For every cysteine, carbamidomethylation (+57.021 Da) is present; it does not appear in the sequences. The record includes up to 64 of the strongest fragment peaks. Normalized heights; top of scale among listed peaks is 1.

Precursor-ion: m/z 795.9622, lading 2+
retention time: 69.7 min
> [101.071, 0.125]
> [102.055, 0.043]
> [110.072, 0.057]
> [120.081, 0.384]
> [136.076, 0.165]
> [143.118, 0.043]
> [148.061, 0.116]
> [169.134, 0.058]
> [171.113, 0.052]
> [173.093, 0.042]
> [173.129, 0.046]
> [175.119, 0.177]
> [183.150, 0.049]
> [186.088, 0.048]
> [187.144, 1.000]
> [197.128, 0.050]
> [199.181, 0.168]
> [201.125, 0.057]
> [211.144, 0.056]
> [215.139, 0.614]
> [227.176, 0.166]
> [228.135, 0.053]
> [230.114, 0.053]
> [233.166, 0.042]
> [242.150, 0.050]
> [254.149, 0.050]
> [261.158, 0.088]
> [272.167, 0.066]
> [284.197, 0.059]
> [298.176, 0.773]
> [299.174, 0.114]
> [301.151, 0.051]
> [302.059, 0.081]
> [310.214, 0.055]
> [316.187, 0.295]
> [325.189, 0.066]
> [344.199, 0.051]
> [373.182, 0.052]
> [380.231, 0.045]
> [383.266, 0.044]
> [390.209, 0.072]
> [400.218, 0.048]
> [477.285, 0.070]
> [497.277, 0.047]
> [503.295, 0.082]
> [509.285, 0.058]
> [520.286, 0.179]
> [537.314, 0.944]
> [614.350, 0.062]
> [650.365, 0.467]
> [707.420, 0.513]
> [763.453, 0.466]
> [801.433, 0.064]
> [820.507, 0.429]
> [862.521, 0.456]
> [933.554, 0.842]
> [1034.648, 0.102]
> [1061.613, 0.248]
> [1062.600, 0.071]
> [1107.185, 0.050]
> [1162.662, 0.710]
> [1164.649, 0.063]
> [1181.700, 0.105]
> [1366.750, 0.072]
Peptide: TLTITQAVIFINTR (moderate, 70%) or TLTITQAVIFLNTR (very low, 30%)
Assignments for the first candidate: 101.071 -> imm Q, 120.081 -> imm F, 143.118 -> internal AV-CO, 171.113 -> internal AV, 175.119 -> y1, 187.144 -> a2, 197.128 -> b2-H2O, 215.139 -> b2, 228.135 -> internal IN, 230.114 -> internal TQ, 284.197 -> internal AVI, 298.176 -> b3-H2O, 299.174 -> internal QAV, 301.151 -> internal TQA, 316.187 -> b3, 373.182 -> y3-NH3, 390.209 -> y3, 400.218 -> internal TQAV, 503.295 -> y4, 650.365 -> y5, 763.453 -> y6, 862.521 -> y7, 933.554 -> y8, 1061.613 -> y9, 1162.662 -> y10

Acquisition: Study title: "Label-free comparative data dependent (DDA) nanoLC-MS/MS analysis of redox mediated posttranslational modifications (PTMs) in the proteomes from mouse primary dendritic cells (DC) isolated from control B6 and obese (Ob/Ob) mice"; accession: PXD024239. Source species: Mus musculus. The study asks whether obesity and type 2 diabetes-like metabolic conditions increase glycation, glycoxidation and carbonylation of proteins in antigen presenting cells. Dendritic cells were isolated from leptin-deficient Ob/Ob mice and age-matched C57BL/6 controls in biological triplicates, and label-free bottom-up proteomics mapped redox-mediated post-translational modifications. Digestion: trypsin. MS used: Q Exactive HF.